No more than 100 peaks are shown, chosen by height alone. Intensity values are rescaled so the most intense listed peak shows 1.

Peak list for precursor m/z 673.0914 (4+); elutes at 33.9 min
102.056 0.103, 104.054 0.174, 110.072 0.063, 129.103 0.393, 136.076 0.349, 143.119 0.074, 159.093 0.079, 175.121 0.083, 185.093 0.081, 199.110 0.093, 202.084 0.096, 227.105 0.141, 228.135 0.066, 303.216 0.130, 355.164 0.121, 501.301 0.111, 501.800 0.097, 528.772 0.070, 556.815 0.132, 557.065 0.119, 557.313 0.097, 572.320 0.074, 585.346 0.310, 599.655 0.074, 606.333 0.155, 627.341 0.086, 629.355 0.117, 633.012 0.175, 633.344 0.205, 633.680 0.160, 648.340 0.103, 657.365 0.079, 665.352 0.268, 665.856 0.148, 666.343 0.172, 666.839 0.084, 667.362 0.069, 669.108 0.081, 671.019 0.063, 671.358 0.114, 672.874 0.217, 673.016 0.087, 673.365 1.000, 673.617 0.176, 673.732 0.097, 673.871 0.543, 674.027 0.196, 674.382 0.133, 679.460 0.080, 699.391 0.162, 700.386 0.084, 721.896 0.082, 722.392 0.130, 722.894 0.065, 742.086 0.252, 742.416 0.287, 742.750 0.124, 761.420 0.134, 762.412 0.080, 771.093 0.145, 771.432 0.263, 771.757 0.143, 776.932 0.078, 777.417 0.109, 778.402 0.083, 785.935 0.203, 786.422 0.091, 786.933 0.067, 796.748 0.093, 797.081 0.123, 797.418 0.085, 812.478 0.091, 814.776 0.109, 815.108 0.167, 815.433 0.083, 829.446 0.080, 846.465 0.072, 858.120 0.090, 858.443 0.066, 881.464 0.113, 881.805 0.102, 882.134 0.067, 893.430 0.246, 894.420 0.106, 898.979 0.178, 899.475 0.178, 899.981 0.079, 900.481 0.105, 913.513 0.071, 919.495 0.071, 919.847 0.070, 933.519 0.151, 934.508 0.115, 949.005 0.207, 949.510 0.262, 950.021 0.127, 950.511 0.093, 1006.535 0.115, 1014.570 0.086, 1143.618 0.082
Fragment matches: immonium E (102.056), immonium M (104.054), y1-H2O (129.103), immonium Y (136.076), immonium W (159.093), internal GLG (228.135), y2 (303.216), internal PEQ (355.164), y10^2 (572.320), y5 (585.346), y15^3 (599.655), b6 (648.340), y11^2 (665.352), y11^2 isotope (665.856), y6 (699.391), y12^2 (721.896), y12^2 isotope (722.392), y12^2 2nd isotope (722.894), y13-H2O^2 (776.932), y13-NH3^2 (777.417), y13^2 (785.935), y7 (812.478), b8 (893.430), y15^2 (898.979), y15^2 isotope (899.475), y15^2 2nd isotope (899.981), y15^2 3rd isotope (900.481), y8 (913.513), y9 (1014.570), y10 (1143.618)
Sequences that fit:
1) YKGLGEMNPEQLWETTLNPANRK [0.99]
Mods: none
Formula: C118H185N33O37S
Calculated monoisotopic mass: 2688.3330 Da
Mass error: +1.3 ppm
Backbone bonds with an ion: 12 of 22
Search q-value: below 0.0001
Source protein: DNA topoisomerase (ATP-hydrolyzing) (DEACI_2839, A0A8S0WH31)
Residues the ladder does not order: Y1-E6, M7-N8, P9-E10, P19-N21, R22-K23

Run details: Sampled organism(s): Acididesulfobacillus acetoxydans. Sample details: strain: DSM 29876; material: cells; medium: anoxic basal medium with glycerol and yeast extract; time: mid-exponential phase; treatment: sulfate as electron acceptor (20 mM sulfate). The peptides come from proteins digested with trypsin. The instrument in this experiment was Orbitrap Exploris 480; ions were fragmented by HCD.